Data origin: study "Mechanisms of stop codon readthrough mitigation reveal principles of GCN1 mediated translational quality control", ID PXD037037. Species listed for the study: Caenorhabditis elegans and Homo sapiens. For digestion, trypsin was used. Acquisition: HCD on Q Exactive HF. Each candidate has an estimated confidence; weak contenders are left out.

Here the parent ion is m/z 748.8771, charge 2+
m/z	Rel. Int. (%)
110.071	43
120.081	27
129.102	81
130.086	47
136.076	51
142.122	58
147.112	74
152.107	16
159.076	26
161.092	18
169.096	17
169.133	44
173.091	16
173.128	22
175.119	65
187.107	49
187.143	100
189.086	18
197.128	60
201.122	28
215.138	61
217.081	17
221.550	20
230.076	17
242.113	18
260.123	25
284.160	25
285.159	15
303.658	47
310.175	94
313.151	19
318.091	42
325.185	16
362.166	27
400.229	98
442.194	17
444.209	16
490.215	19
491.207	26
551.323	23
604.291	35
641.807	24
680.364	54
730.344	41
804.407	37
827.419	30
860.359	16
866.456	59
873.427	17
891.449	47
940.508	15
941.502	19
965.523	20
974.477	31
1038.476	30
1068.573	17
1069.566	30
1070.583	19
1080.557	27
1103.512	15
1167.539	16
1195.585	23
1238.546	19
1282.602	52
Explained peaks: 147.112 is y_1 +K; 310.175 is y_2 +Y; 551.323 is y_4 +QI; 680.364 is y_5 +E; 866.456 is y_6 +K(+58.01); 965.523 is y_7 +V; 1080.557 is y_8 +D; 1195.585 is y_9 +D; 1282.602 is y_10 +S; 641.807 is y_10²⁺; 215.138 is b_2 +LT; 129.102 is y_1-H2O; 130.086 is y_1-NH3; 197.128 is b_2-H2O; 284.160 is b_3-H2O; 187.143 is a_2; 318.091 is internal SDD; 444.209 is internal K(+58.01)EQ; 136.076 is immonium Y
Plausible peptides:
#1 LTSDDVK(+58.01)EQIYK: 75%
#2 something unlisted: 25%